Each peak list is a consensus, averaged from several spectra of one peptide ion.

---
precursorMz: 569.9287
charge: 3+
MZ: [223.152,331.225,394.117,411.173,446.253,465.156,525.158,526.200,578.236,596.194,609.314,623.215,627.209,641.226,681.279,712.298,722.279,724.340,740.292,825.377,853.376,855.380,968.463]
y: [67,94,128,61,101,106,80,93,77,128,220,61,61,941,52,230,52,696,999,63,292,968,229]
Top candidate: HIC(+57.02)DDVLMDYDALK
Assignment confidence: near certain, 99%
Modifications: carbamidomethylation on C3 | Intensity explained: 95% | Order taken from the database: H1-C3, A12-K14
Ions assigned: 331.225 y3+ +ALK, 446.253 y4+ +D, 609.314 y5+ +Y, 724.340 y6+ +D, 855.380 y7+ +M, 968.463 y8+ +L, 411.173 b3+ +HIC(+57.02), 526.200 b4+ +D, 641.226 b5+ +D, 740.292 b6+ +V, 853.376 b7+ +L, 623.215 b5-H2O+, 722.279 b6-H2O+, 223.152 a2+, 712.298 a6+, 825.377 a7+, 394.117 int DYD, 465.156 int DYDA, 525.158 int MDYD

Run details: The sample was taken from Zea mays. The fragmentation method was CID.